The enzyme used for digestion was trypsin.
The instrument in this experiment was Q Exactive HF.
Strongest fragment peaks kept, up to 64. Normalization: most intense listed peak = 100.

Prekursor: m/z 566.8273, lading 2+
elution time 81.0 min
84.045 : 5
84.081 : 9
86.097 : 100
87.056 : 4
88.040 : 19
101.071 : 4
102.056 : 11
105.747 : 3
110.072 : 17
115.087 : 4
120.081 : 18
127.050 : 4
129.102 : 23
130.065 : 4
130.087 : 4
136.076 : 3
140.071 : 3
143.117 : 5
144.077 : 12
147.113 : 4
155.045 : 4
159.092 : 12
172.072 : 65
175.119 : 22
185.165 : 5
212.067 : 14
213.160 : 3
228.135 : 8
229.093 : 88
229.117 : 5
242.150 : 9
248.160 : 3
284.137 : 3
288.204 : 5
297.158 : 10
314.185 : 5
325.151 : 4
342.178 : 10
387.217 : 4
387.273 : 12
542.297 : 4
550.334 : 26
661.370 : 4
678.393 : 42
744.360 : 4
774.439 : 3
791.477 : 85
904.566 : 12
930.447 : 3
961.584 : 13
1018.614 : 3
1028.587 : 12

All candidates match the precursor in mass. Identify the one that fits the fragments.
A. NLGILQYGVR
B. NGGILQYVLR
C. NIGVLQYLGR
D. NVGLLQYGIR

B, peptide NGGILQYVLR. b and y ion matches: 3 for A, 12 for B, 3 for C and 3 for D.

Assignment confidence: 99%
Assignments: 84.045 [imm. Q-NH3] | 86.097 [imm. L/I] | 87.056 [a1] | 101.071 [imm. Q] | 136.076 [imm. Y] | 144.077 [a2] | 155.045 [b2-NH3] | 172.072 [b2] | 175.119 [y1] | 185.165 [int(VL-CO)] | 212.067 [b3-NH3] | 213.160 [int(VL)] | 228.135 [int(GGI)] | 229.093 [b3] | 242.150 [int(LQ)] | 288.204 [y2] | 314.185 [a4] | 325.151 [b4-NH3] | 342.178 [b4] | 387.273 [y3] | 550.334 [y4] | 661.370 [y5-NH3] | 678.393 [y5] | 791.477 [y6] | 904.566 [y7] | 961.584 [y8] | 1018.614 [y9]